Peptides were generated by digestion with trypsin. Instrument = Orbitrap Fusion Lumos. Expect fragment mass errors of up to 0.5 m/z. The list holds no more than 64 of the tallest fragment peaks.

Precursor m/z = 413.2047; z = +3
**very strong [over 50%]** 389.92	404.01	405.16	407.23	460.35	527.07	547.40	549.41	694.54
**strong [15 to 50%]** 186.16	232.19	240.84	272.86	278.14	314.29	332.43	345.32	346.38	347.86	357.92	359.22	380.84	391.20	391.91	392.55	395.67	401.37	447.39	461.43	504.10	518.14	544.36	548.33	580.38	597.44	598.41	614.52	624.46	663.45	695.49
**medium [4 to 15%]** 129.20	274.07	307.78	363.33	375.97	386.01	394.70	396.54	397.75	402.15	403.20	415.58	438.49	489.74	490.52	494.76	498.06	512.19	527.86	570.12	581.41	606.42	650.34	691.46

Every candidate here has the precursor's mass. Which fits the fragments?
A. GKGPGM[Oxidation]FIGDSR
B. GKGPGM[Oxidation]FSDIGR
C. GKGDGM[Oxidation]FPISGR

Option B: GKGPGM[Oxidation]FSDIGR. The number of matched b and y ions is 12 for A, 17 for B and 9 for C.

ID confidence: near certain, 99%
Annotation:
mz,ion
186.16,b2
232.19,y2
272.86,b6++
345.32,y3
346.38,b7++
347.86,y6++
389.92,b8++
447.39,b9++
460.35,y4
461.43,y4 M+1
504.10,b10++
527.07,y10++
544.36,b6
547.40,y5
548.33,y5 M+1
691.46,b7
694.54,y6
695.49,y6 M+1